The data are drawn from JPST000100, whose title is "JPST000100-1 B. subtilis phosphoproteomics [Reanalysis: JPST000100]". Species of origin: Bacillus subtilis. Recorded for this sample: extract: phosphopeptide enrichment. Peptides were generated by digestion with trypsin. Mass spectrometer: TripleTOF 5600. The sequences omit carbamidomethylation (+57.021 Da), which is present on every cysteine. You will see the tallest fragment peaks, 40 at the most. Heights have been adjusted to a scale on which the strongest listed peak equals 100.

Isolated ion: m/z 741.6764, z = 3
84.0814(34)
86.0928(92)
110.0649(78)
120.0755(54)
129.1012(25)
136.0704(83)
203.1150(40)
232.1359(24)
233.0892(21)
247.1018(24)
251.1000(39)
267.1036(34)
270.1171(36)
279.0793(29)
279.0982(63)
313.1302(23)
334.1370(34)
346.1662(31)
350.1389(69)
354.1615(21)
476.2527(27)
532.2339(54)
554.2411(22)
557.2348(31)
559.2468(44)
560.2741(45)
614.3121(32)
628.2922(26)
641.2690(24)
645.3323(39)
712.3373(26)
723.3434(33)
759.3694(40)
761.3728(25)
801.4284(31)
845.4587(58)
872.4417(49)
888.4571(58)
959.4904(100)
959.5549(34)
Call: YDAFVMVDDAHASGVLGENGR
Confidence: fairly confident, 90%
Elemental formula: C95H143N27O33S; Mass error: +0.5 ppm; Bonds covered: 6 of 20; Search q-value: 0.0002; Source protein: 8-amino-7-oxononanoate synthase 1 (kbl, O31777); Location: 199-219; Species: Bacillus subtilis; Observed mass: 2222.007 Da; Residues the ladder does not order: Y1-D2, F4-H11, G14-V15, L16-R21
Fragment assignments: {"a2": 251.1000, "b2": 279.0982, "b3": 350.1389, "y6": 645.3323, "y8": 801.4284, "y9": 888.4571, "y10": 959.4904}